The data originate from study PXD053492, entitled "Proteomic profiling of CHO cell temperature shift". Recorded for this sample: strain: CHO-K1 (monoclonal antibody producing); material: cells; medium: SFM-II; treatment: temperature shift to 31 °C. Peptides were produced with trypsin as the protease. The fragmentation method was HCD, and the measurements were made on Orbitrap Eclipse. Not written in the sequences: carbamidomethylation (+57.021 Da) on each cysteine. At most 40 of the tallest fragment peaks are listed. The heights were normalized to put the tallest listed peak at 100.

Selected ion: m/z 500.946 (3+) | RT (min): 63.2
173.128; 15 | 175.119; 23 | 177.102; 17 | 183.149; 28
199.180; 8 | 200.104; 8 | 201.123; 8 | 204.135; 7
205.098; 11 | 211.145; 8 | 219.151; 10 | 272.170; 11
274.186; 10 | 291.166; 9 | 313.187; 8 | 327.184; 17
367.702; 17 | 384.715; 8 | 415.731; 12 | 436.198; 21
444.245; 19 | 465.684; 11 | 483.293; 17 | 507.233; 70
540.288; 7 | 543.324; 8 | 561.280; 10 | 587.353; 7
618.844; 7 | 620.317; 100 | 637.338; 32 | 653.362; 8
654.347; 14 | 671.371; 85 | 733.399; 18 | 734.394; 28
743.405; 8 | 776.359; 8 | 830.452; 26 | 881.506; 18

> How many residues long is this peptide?
Length: 13 residues.

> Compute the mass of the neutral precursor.
1499.816 Da, which is the difference m/z − 1.00728 multiplied by 3.

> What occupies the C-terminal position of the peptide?
R, that is, arginine.

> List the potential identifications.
{"KVDLSQPLIATCR": "99%"}

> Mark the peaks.
int. LS-CO = 173.128, y1 = 175.119, int. LS = 201.123, b2-NH3 = 211.145, b6-H2O^2 = 327.184, b7^2 = 384.715, y7^2 = 415.731, y3 = 436.198, y4 = 507.233, y5 = 620.317, y11^2 = 637.338, b6-H2O = 653.362, b6-NH3 = 654.347, b6 = 671.371, y6 = 733.399, y7 = 830.452, b8 = 881.506